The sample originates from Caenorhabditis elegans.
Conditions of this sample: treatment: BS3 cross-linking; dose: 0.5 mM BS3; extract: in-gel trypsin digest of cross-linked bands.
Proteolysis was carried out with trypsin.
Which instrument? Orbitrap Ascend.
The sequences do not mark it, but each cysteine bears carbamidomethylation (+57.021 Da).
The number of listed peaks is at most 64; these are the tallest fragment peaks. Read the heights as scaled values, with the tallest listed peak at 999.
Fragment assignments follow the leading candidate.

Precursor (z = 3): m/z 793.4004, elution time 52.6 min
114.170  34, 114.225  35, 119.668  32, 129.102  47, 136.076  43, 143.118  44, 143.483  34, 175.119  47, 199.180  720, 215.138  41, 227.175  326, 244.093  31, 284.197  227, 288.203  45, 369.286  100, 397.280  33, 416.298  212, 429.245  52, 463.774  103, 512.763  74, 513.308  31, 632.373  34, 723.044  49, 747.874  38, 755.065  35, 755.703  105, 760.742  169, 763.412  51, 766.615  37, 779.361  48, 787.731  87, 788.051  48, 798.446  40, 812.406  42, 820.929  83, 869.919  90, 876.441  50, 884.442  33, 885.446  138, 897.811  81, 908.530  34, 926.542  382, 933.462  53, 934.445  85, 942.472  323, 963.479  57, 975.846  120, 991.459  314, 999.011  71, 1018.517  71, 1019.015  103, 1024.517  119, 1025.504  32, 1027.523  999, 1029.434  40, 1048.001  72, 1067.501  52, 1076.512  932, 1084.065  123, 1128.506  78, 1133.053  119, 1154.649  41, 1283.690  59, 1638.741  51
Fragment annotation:
  416.298 y3+
  632.373 y5+
  1024.517 y8+
  512.763 y8++
  747.874 y12++
  812.406 y13++
  869.919 y14++
  934.445 y15++
  991.459 y16++
  1048.001 y17++
  1076.512 y18++
  1133.053 y19++
  755.703 y19+++
  227.175 b2+
  284.197 b3+
  397.280 b4+
  884.442 b8+
  129.102 y1-H2O+
  926.542 y8-H3PO4+
  463.774 y8-H3PO4++
  1154.649 y10-H3PO4+
  1283.690 y11-H3PO4+
  763.412 y13-H3PO4++
  820.929 y14-H3PO4++
  885.446 y15-H3PO4++
  942.472 y16-H3PO4++
  999.011 y17-H3PO4++
  1027.523 y18-H3PO4++
  1067.501 y18-H2O++
  1084.065 y19-H3PO4++
  199.180 a2+
  369.286 a4+
  760.742 precursor-H3PO4+++
  787.731 precursor-NH3+++
  244.093 internal NE
Leading candidate: ILGLNEDEIEEVPS(ph)KTDLRK
Certainty: very likely, 95%
PTMs: phosphorylation on S14
Elemental formula: C99H169N26O39P
Calculated monoisotopic mass: 2377.1778 Da
Share of listed intensity explained: 81%
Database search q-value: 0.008
Protein match: Condensin complex subunit capg-1 (capg-1, G5EFJ4)
Protein positions: 1025-1044